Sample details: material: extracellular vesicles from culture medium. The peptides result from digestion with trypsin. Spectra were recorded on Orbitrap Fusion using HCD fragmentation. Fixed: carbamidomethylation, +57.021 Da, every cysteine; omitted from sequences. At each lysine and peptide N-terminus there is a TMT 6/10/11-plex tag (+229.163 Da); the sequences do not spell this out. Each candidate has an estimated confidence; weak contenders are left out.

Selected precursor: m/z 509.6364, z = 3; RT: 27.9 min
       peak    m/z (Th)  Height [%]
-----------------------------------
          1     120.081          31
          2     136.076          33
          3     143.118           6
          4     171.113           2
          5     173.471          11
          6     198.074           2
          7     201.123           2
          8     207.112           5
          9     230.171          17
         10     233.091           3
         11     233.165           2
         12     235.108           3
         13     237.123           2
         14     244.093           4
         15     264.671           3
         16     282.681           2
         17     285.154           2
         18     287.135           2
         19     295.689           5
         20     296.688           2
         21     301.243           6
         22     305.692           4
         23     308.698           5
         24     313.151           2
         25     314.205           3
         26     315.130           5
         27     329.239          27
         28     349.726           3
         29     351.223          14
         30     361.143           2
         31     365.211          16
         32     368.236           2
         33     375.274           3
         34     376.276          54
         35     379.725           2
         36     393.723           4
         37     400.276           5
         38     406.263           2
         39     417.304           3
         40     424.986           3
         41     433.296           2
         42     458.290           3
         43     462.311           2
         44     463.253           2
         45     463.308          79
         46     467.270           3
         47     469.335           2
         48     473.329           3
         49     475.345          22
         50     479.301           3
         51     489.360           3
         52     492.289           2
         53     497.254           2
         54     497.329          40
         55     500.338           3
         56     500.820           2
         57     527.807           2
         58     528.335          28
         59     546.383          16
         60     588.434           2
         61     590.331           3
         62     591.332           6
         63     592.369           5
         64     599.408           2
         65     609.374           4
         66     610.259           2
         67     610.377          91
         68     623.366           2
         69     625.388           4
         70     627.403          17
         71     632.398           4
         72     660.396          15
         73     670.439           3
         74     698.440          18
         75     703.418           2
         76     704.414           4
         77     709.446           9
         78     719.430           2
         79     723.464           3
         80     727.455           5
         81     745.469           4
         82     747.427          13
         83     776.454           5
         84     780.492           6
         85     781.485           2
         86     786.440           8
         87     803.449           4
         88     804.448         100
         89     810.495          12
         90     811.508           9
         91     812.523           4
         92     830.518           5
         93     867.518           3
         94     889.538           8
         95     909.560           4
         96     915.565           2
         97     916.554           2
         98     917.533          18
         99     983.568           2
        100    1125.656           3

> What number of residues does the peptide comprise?
10 residues long.

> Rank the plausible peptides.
{"VPAYSGIFSK": "99%"}

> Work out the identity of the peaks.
{"120.081": "immonium F", "136.076": "immonium Y", "143.118": "int GI-CO", "171.113": "int GI", "207.112": "int AY-CO", "230.171": "whole tag", "235.108": "int AY", "296.688": "y3-H2O 2+", "301.243": "a1", "305.692": "y3 2+", "329.239": "b1", "376.276": "y1", "463.308": "y2", "469.335": "a3", "497.329": "b3", "591.332": "y9-NH3 2+", "592.369": "y3-H2O", "610.377": "y3", "632.398": "a4", "660.396": "b4", "719.430": "a5", "723.464": "y4", "747.427": "b5", "776.454": "a6", "780.492": "y5", "786.440": "b6-H2O", "804.448": "b6", "867.518": "y6", "889.538": "a7", "917.533": "b7"}

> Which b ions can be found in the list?
b1, b3, b4, b5, b6 and b7.

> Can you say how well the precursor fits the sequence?
The calculated m/z equals 509.6376; accordingly, the error equals -2.4 ppm.